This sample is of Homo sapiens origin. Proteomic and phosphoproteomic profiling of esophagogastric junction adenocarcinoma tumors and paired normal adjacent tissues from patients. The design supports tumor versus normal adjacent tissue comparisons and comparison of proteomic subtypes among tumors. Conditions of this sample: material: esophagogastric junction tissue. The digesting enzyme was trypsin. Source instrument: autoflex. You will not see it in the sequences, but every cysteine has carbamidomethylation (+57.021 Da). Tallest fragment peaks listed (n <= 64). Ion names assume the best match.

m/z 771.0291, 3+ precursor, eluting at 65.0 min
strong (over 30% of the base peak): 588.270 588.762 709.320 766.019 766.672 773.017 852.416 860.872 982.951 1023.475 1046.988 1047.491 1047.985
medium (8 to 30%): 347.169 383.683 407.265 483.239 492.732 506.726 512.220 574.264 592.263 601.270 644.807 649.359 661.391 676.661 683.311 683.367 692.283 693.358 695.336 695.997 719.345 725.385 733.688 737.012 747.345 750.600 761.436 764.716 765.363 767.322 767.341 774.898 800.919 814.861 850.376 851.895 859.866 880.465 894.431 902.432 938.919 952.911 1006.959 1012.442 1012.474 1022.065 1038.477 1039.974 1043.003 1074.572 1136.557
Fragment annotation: y_3 +FLK = 407.265, y_7 = 894.431, y_8 +E = 1023.475, y_9 +L = 1136.557, y_13^2+ = 851.895, y_15^2+ +YV = 982.951, y_16^2+ +Q = 1046.988, y_17^3+ +F = 747.345, b_3 +AFQ = 347.169, b_8^2+ = 506.726, b_9^2+ +Y = 588.270, b_10^2+ +L = 644.807, b_11^2+ +E = 709.320, b_14^2+ +DAD = 859.866, b_15^2+ +W = 952.911, y_16-NH3^2+ = 1038.477, parent-NH3^3+ = 765.363, y_16^2+ iso1 = 1047.491, y_16^2+ iso2 = 1047.985
Call: AFQYVHEHYLEDADWFLK - 99%
Modifications: none; Formula: C111H147N25O30; Calculated monoisotopic mass: 2310.0746 Da; Matched intensity: 43%; Bonds covered: 10 of 17; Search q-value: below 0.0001; Protein match: Glycoprotein-N-acetylgalactosamine 3-beta-galactosyltransferase 1 (C1GALT1, Q9NS00); Residues: 150-167; Taxon: Homo sapiens; Precursor neutral mass: 2310.065 Da